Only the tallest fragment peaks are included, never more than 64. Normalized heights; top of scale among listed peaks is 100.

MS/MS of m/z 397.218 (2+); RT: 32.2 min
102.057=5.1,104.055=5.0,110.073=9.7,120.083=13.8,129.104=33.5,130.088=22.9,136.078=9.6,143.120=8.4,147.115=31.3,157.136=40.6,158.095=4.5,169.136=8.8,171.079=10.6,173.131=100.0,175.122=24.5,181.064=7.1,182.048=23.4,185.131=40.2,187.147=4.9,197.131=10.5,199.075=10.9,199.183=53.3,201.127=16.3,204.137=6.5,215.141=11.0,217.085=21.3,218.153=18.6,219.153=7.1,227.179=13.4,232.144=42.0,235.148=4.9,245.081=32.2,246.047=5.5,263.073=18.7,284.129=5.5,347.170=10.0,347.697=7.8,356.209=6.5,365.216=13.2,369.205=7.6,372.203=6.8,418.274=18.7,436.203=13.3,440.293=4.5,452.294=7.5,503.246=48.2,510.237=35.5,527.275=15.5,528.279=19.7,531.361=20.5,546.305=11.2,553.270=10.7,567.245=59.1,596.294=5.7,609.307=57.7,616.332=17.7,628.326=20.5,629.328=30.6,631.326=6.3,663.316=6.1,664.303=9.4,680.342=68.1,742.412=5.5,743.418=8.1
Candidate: IAVYDGR
Chance of being right: 99%
Monoisotopic mass: 792.4130 Da | Bonds covered: 6 of 6 | Residues whose order the peaks leave open: none
Peak annotations: imm Y (136.078) | a2 (157.136) | y1-NH3 (158.095) | y1 (175.122) | b2 (185.131) | y2 (232.144) | y3 (347.170) | y4 (510.237) | y5 (609.307) | y6-NH3 (663.316) | y6 (680.342)

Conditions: Experimental condition: material: bacterial cells; medium: meat simulation medium; time: exponential growth phase. Peptides were produced with trypsin as the protease. Fragment spectra were generated by HCD and measured on Q Exactive HF-X.